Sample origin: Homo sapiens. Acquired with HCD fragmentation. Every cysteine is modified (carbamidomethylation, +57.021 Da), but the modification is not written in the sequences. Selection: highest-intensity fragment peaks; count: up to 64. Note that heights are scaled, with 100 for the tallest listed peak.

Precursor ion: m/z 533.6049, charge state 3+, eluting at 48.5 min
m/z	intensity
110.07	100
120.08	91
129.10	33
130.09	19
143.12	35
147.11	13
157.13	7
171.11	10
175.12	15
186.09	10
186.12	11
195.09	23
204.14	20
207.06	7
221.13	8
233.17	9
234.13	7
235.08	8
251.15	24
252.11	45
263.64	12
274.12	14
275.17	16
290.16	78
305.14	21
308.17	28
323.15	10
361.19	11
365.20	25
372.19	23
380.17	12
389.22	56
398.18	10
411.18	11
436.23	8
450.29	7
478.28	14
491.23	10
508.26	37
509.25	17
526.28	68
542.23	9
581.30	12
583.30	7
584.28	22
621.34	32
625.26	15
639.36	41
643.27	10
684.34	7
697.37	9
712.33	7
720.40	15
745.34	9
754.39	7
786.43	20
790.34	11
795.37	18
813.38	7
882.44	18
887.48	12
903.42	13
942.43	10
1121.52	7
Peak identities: [(147.11, "y1 +K"), (204.14, "y2 +G"), (275.17, "y3 +A"), (389.22, "y4 +N"), (526.28, "y5 +H"), (263.64, "y5²⁺"), (639.36, "y6 +L"), (786.43, "y7 +F"), (887.48, "y8 +T"), (251.15, "b2 +LH"), (308.17, "b3 +G"), (712.33, "b6 +ICM"), (813.38, "b7 +T"), (129.10, "y1-H2O"), (130.09, "y1-NH3"), (186.12, "y2-H2O"), (372.19, "y4-NH3"), (509.25, "y5-NH3"), (290.16, "b3-H2O"), (795.37, "b7-H2O"), (942.43, "b8-H2O"), (143.12, "int. GI-CO"), (171.11, "int. GI"), (186.09, "int. NA"), (195.09, "int. HG"), (252.11, "int. HN"), (274.12, "int. IC"), (323.15, "int. HNA"), (365.20, "int. LHN"), (380.17, "int. MTF"), (436.23, "int. LHNA"), (110.07, "imm H"), (120.08, "imm F")]
ID: LHGICMTFLHNAGK
Certainty: 0.99
Mods: only the fixed ones
Calculated monoisotopic mass: 1597.7857 Da
Precursor mass error: +4.5 ppm
Explained intensity: 70%
Source protein: Stanniocalcin-2 (STC2, O76061)
Position in protein: 81-94
Taxon: Homo sapiens
Residues whose order the peaks leave open: L1-H2, I4-M6